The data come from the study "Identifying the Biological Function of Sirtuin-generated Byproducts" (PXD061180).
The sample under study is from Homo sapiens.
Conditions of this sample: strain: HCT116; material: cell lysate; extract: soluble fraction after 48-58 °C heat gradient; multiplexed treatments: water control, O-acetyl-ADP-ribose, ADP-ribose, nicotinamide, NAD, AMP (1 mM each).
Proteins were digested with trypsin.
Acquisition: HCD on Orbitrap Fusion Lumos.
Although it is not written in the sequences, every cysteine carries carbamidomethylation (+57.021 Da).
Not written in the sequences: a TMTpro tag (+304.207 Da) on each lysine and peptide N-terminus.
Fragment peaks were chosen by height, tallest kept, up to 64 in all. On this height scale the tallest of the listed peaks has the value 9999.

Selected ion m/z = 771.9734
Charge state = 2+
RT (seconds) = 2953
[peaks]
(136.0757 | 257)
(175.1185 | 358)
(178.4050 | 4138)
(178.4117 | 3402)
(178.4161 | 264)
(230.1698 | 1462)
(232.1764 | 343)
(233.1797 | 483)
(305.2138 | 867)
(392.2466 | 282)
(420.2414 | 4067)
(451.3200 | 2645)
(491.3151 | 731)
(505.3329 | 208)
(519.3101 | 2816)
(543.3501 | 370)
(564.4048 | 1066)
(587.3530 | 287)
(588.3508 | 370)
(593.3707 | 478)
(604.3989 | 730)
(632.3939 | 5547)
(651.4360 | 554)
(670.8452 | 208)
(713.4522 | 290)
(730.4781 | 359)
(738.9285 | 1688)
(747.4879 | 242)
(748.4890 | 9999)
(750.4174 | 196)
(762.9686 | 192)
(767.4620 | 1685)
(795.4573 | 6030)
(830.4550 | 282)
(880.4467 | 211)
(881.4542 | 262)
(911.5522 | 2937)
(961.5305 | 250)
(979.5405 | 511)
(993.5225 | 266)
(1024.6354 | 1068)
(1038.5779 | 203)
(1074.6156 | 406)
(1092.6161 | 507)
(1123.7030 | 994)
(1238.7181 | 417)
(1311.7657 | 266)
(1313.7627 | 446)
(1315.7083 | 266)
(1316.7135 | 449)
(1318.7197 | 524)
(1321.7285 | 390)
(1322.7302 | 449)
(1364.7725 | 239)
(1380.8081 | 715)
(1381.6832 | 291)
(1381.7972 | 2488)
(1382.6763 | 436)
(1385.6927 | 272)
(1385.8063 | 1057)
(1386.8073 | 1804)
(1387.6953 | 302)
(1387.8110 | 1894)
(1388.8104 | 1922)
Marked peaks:
y4: 748.4890
b4: 795.4573
b3: 632.3939
b1: 420.2414
y5: 911.5522
b2: 519.3101
y1: 451.3200
a4: 767.4620
y6: 1024.6354
y2: 564.4048
y7: 1123.7030
cleaved tag: 305.2138
a2: 491.3151
a3: 604.3989
y3: 651.4360
b6: 979.5405
b7: 1092.6161
b7-18: 1074.6156
y4-18: 730.4781
a1: 392.2466
Y immonium: 136.0757
b6-18: 961.5305
prec-18^2+: 762.9686
Interpretation: DVLYPSLK
Posterior probability: 99%
PTMs: only the fixed ones | Elemental formula: C60[13C]14H121N11[15N]4O19 | Cleavages seen: 7 of 7 | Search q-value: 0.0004 | Protein: Peroxisomal biogenesis factor 19 (PEX19, P40855) | Species: Homo sapiens